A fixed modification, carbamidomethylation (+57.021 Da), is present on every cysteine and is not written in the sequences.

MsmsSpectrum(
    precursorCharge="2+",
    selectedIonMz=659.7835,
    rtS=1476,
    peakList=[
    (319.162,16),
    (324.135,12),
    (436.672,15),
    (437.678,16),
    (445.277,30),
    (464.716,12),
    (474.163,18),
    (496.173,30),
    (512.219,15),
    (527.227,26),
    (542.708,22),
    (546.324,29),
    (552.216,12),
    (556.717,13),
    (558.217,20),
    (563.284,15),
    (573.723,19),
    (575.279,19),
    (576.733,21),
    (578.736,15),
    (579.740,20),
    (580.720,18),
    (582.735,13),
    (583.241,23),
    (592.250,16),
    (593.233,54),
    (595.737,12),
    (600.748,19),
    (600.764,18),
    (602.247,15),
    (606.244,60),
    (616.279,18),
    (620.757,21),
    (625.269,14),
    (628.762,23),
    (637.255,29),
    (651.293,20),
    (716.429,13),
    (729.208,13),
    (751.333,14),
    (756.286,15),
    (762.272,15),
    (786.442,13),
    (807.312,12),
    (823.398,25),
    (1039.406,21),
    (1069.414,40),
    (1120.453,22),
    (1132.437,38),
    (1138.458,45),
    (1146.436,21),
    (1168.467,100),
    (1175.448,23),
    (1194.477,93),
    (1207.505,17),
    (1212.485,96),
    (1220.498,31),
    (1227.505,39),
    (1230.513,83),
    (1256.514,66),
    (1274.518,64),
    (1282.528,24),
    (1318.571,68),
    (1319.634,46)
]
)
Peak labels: 319.162: y(3), 324.135: b(3), 496.173: b(5), 558.217: b(10)²⁺, 563.284: y(5), 593.233: b(6), 756.286: b(7), 823.398: y(7), 1230.513: y(11)-NH3, 1318.571: p
Best hit: ADHGDPYPFDGK
Conf.: 0.90
Mods: none | Elemental formula: C59H79N15O20 | Precursor neutral mass: 1317.552 Da

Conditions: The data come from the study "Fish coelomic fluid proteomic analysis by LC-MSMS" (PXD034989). Peptides were produced with trypsin as the protease. Data acquired on timsTOF Pro.